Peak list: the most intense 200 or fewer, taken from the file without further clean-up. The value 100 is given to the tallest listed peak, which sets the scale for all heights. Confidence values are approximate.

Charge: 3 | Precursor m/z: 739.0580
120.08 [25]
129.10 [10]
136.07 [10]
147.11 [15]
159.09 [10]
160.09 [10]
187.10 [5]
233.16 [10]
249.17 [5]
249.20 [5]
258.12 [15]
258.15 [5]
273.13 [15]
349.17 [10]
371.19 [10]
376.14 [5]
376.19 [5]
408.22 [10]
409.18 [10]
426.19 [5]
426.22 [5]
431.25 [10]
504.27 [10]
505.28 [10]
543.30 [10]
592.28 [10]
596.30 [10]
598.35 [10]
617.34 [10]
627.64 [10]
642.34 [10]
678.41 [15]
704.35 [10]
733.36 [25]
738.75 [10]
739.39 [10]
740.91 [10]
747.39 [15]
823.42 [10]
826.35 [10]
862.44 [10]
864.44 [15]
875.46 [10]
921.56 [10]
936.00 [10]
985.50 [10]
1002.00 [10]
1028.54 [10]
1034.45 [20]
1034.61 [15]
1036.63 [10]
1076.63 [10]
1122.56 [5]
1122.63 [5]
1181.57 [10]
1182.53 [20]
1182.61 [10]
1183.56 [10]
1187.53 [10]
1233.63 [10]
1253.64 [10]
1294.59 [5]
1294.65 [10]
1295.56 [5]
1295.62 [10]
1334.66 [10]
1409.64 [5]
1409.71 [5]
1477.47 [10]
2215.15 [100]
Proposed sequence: VRGEQYWDFIDKFITAVK
Confidence: 90%
PTMs: none; Elemental formula: C105H155N25O28; Theoretical neutral mass: 2214.1473 Da; Mass error: +2.2 ppm; Bond coverage: 9 of 17; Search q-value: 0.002; Precursor neutral mass: 2214.152 Da; Stretches of unproven order: V1-Q5, W7-D8, F13-A16
Ion assignments:
120.08 b2-17^2+
129.10 y1-18
136.07 immonium Y
147.11 y1
159.09 immonium W
678.41 y6
733.36 b6
823.42 y13^2+
985.50 b16^2+
1034.45 b8
1034.61 y9
1294.59 b10
1409.64 b11

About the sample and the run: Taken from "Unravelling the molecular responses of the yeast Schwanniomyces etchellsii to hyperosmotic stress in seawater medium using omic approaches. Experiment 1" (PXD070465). Conditions of this sample: organism: Schwanniomyces etchellsii; strain: CECT 11406; material: yeast cells. Proteolysis was carried out with trypsin. The instrument in this experiment was TripleTOF 6600+.